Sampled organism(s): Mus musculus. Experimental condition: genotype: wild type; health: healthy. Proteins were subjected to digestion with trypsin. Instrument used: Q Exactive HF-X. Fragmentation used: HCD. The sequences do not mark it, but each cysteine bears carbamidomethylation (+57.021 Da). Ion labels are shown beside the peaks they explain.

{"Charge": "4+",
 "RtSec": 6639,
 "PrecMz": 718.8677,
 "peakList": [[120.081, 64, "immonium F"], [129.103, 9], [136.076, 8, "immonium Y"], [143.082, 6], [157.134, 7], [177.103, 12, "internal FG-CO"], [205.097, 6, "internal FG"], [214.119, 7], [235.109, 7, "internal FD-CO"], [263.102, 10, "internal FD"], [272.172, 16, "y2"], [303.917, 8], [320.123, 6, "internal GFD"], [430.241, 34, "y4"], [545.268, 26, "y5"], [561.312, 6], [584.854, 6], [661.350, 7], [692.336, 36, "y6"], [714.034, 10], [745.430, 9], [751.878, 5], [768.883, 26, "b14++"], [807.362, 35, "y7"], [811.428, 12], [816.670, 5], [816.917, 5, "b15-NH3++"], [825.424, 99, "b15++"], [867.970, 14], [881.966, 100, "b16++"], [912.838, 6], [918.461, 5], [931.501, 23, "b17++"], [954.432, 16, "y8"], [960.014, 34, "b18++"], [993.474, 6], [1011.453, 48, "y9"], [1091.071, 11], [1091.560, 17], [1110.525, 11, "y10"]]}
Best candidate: YTQSN[Deamidated]GRRPFGISALIVGFDFDGTPR
Estimated confidence: 40%
Precursor neutral mass: 2871.442 Da